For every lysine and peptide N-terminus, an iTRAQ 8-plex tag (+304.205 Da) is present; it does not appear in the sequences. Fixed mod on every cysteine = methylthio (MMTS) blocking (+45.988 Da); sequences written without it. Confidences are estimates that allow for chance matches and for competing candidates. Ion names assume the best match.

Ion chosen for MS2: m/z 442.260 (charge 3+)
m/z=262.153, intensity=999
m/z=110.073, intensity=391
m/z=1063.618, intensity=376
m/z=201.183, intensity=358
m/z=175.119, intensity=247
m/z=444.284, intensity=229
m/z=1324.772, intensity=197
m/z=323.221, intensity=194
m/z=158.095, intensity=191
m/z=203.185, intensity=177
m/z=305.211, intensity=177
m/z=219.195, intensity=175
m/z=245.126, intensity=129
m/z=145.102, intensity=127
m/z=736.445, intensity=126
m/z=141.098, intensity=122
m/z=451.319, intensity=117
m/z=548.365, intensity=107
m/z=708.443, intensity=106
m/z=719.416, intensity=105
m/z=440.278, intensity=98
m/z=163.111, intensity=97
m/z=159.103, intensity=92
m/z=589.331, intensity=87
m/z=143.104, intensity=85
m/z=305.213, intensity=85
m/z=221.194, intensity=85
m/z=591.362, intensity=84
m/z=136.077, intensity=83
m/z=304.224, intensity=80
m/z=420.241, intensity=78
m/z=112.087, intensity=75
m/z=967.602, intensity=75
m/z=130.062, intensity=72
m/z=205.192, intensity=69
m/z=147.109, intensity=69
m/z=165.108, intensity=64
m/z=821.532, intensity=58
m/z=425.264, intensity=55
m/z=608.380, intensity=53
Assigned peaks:
  175.12 y1
  262.15 y2
  589.33 y5
  608.38 b2
  736.45 b3
  425.26 b4++
  1063.62 b6
  158.10 y1-NH3
  245.13 y2-NH3
  591.36 b2-NH3
  719.42 b3-NH3
  708.44 a3
  1324.77 prec
  112.09 imm. R-NH3
  305.21 tag ion
What it could be:
* RFQLVDSR [0.99]
Modified residues: only the fixed ones | Chemical formula: C51[13C]7H97N18[15N]O16 | Calculated mass: 1323.7566 Da | Matched intensity: 47% | Bonds covered: 5 of 7 | Protein match: Thiosulfate sulfurtransferase (TST, Q16762) | Observed mass: 1323.758 Da

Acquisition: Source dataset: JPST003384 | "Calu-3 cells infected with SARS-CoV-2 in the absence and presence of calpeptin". Species of origin: Homo sapiens. Cell lysate proteins digested and fractionated (apparently cation exchange, CEX fractions); 85 min LC gradient on a TripleTOF 5600. Sample conditions: strain: Calu-3; material: cells. Protease: trypsin. Spectra were acquired on TripleTOF 5600.